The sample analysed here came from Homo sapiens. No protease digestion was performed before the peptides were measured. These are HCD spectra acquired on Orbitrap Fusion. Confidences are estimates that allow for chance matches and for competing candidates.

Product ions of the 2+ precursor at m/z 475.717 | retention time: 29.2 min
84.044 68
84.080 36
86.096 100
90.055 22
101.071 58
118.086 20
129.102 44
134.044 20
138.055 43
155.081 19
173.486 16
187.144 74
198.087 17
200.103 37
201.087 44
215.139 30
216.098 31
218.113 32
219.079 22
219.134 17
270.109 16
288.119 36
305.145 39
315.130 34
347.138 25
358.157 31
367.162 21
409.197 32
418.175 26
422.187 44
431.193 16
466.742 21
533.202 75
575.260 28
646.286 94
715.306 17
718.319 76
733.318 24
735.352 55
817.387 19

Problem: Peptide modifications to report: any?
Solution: Yes, the peptide has oxidation on M2.

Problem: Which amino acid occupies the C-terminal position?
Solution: Alanine (A).

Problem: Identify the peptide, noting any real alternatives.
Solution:
* AM[+15.9949]QADISQA	confident

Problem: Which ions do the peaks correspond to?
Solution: 84.04 = Imm-Q-NH3, 86.10 = Imm-L/I, 90.06 = y(1), 101.07 = Imm-Q, 155.08 = b(2)-CH4SO, 200.10 = y(2)-H2O, 201.09 = y(2)-NH3, 218.11 = y(2), 219.08 = b(2), 288.12 = y(3)-NH3, 305.15 = y(3), 315.13 = internal QAD, 347.14 = b(3), 418.18 = b(4), 533.20 = b(5), 646.29 = b(6), 715.31 = b(7)-H2O, 733.32 = b(7)

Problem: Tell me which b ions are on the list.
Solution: b2, b3, b4, b5, b6 and b7.

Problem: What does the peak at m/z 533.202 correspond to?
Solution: Peak at m/z 533.202, assigned b(5): the first 5 residues (AMQAD), charge 1+.

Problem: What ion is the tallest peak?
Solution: The annotation at m/z 86.096 is Imm-L/I, which stands for the immonium ion of leucine or isoleucine.

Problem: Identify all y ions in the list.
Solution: y1, y2 and y3.